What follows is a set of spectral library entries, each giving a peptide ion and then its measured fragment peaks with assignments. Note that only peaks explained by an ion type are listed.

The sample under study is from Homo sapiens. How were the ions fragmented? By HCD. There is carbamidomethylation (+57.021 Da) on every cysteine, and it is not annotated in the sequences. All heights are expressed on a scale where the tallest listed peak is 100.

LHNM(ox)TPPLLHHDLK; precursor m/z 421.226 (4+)
110.07 (63.4) (Imm-H), 129.10 (100.0) (y1-H2O), 130.09 (30.4) (y1-NH3)
147.11 (65.4) (y1), 242.19 (15.9) (y2-H2O), 251.15 (48.0) (b2)
260.20 (83.7) (y2), 365.19 (24.5) (b3), 486.78 (79.9) (y8++)
512.28 (21.0) (y4), 526.30 (16.4) (y9-H2O++), 535.31 (50.6) (y9++)
649.34 (16.5) (y5), 762.41 (28.9) (y6), 972.55 (9.3) (y8)
Match confidence: 99%